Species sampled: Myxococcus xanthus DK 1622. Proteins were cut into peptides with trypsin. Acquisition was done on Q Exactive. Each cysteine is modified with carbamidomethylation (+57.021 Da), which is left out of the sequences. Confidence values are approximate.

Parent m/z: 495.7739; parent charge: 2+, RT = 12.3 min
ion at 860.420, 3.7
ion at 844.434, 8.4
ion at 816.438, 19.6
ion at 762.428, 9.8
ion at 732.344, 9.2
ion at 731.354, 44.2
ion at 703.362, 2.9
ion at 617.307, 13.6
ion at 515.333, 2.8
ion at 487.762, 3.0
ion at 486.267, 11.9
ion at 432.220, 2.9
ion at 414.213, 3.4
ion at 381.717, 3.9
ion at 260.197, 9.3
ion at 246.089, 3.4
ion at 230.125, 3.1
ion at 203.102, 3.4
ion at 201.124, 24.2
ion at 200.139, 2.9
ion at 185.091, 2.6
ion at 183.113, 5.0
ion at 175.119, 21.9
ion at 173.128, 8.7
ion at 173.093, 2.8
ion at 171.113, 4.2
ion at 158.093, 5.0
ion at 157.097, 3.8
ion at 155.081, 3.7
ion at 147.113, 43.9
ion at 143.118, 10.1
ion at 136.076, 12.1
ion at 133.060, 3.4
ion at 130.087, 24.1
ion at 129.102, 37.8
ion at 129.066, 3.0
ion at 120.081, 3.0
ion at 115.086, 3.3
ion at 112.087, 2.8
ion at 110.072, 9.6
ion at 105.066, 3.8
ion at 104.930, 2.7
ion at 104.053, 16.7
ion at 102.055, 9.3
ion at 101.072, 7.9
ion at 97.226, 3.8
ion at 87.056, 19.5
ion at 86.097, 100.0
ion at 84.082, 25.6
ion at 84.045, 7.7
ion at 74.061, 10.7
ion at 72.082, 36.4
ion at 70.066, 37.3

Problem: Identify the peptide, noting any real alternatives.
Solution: REVTMNIK
Probability correct: 0.90

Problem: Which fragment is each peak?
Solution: 147.113: y1+ | 260.197: y2+ | 486.267: b4+ | 617.307: b5+ | 731.354: b6+ | 844.434: b7+ | 129.102: y1-H2O+ | 130.087: y1-NH3+ | 816.438: a7+ | 173.128: VT-CO internal | 183.113: VT-H2O internal | 201.124: VT internal | 246.089: MN internal | 72.082: Imm-V | 74.061: Imm-T | 84.045: Imm-E-H2O | 84.082: Imm-K-NH3 | 86.097: Imm-L/I | 87.056: Imm-N | 102.055: Imm-E | 104.053: Imm-M | 112.087: Imm-R-NH3